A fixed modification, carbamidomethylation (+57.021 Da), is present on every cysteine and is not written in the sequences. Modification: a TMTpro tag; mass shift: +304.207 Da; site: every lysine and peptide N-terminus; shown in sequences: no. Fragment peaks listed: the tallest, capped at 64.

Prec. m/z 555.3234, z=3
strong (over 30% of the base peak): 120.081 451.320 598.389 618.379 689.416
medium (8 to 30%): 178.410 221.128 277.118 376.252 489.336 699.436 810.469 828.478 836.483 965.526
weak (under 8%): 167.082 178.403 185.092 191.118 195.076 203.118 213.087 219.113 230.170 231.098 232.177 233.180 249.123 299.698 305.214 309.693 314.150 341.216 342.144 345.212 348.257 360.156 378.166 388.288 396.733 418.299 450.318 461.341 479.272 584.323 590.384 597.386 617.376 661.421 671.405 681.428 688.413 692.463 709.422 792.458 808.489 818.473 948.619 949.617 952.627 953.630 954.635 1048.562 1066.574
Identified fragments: 689.42 b4, 120.08 imm F, 451.32 y1, 618.38 b3, 598.39 y2, 699.44 y3, 836.48 b5, 489.34 b2, 376.25 b1, 221.13 internal-TF-CO, 965.53 b6, 277.12 internal-FE, 828.48 y4, 810.47 y4-H2O, 1048.56 b7-H2O, 299.70 y2++, 661.42 a4, 808.49 a5, 213.09 internal-ET-H2O, 305.21 whole tag, 249.12 internal-TF, 191.12 internal-AF-CO, 360.16 internal-FET-H2O, 590.38 a3, 671.41 b4-H2O, 1066.57 b7, 818.47 b5-H2O, 348.26 a1, 219.11 internal-AF, 378.17 internal-FET, 681.43 y3-H2O, 479.27 y5-H2O++, 231.10 internal-ET, 461.34 a2, 341.22 y3-H2O++
Candidate peptides:
  ALEAFETFK | very high, 99%
Formula: C66[13C]14H124N12[15N]4O21 | Theoretical neutral mass: 1662.9478 Da | Mass error: +0.3 ppm | Explained intensity: 86% | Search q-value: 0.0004 | Protein: Sorbitol dehydrogenase (SORD, Q00796) | Position in protein: 331-339 | Neutral mass: 1662.948 Da

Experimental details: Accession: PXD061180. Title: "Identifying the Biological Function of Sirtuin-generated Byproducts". The sample was prepared from Homo sapiens. Experimental condition: strain: HCT116; material: cell lysate; extract: soluble fraction after 48-58 °C heat gradient; multiplexed treatments: water control, O-acetyl-ADP-ribose, ADP-ribose, nicotinamide, NAD, AMP (1 mM each). Peptides were generated by digestion with trypsin. The fragmentation method was HCD, and the measurements were made on Orbitrap Fusion Lumos.